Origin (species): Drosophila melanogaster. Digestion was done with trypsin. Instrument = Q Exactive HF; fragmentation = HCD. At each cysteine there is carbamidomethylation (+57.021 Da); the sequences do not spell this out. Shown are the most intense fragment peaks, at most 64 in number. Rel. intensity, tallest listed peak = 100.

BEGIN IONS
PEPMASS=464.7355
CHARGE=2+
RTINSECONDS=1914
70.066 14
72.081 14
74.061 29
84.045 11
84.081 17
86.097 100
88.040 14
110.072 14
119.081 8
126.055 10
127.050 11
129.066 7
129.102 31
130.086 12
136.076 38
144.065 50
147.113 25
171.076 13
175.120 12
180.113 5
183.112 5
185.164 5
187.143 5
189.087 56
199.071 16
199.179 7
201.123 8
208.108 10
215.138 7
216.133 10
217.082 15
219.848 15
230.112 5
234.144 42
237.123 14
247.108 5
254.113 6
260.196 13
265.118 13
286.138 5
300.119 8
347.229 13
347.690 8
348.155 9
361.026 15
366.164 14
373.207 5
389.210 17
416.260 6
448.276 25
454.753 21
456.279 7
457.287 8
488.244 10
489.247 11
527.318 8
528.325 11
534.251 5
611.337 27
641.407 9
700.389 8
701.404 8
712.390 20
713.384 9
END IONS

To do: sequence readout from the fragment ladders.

The uncharged mass of the precursor at m/z 464.7355 (2+) is 927.456 Da.

y series, read from the C-terminus, starting from water plus a proton (19.018):
y1 147.113: +128.095 = K
y2 234.144: +87.031 = S
y3 347.229: +113.085 = L/I
y4 448.276: +101.047 = T
y5 611.337: +163.061 = Y
y6 712.390: +101.053 = T
Intact peptide (MH+) less the final y ion: 216.07 = a mass that would fit D + T, or E + S

That gives <216.07>TYTLSK; these steps do not settle the rest. L stands for leucine or isoleucine, which have the same mass.

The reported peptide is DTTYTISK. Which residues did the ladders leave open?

216.07: DT, 216.075 by calculation
Peptide mass: 927.455 Da (calculated).

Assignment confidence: 99%
Peak labels: 74.061 (Imm-T) | 84.081 (Imm-K-NH3) | 86.097 (Imm-L/I) | 88.040 (a1+) | 129.102 (y1-H2O+) | 130.086 (y1-NH3+) | 136.076 (Imm-Y) | 147.113 (y1+) | 183.112 (IS-H2O internal) | 187.143 (TI-CO internal) | 189.087 (a2+) | 199.071 (b2-H2O+) | 201.123 (IS internal) | 215.138 (TI internal) | 216.133 (y2-H2O+) | 217.082 (b2+) | 234.144 (y2+) | 237.123 (TY-CO internal) | 247.108 (TY-H2O internal) | 265.118 (TY internal) | 300.119 (b3-H2O+) | 347.229 (y3+) | 347.690 (y6-H2O++) | 348.155 (TTY-H2O internal) | 366.164 (TTY internal) | 448.276 (y4+) | 611.337 (y5+) | 712.390 (y6+)